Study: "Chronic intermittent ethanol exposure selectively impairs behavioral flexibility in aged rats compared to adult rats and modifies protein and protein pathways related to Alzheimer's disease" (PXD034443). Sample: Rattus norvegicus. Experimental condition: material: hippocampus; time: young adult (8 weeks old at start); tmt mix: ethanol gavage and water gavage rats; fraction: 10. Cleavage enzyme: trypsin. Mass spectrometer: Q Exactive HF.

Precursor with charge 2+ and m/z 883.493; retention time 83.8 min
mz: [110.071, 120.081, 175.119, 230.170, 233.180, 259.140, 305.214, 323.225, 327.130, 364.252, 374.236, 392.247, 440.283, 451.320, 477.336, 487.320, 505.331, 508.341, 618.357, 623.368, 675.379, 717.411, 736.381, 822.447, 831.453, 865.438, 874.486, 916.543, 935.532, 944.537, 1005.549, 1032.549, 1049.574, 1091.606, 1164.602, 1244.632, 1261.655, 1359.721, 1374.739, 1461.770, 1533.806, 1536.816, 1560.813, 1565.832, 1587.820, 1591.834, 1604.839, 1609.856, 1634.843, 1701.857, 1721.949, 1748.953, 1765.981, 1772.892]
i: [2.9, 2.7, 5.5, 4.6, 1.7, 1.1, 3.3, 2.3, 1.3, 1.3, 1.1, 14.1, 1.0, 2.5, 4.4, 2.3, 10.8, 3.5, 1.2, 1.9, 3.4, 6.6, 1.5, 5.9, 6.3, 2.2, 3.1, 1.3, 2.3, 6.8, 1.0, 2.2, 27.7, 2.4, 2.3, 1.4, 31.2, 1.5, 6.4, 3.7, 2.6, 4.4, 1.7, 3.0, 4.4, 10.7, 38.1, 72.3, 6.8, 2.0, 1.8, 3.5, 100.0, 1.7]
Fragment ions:
  175.119 y1 +R
  618.357 y6
  675.379 y7 +G
  822.447 y8 +F
  935.532 y9 +I
  1049.574 y10 +N
  1164.602 y11 +D
  1261.655 y12 +P
  1374.739 y13 +L
  392.247 b1 +[TMTpro]-S
  505.331 b2 +L
  717.411 b4 +PD
  831.453 b5 +N
  944.537 b6 +I
  1091.606 b7 +F
  259.140 y2-NH3
  1032.549 y10-NH3
  1244.632 y12-NH3
  487.320 b2-H2O
  1359.721 b11-H2O
  364.252 a1
  477.336 a2
  916.543 a6
  874.486 p-H2O(2+)
  1765.981 p
  327.130 PDN internal
  120.081 immonium F
  305.214 cleaved tag
Shortlist: {"[TMTpro]-SLPDNIFGGTALTR": "firm, 99%"}
Theoretical neutral mass: 1764.9695 Da
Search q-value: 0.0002
Source protein: SLIT and NTRK-like family, member 2 (Slitrk2, D3ZK41)
Position in protein: 486-499
Species: Rattus norvegicus
Neutral mass: 1764.971 Da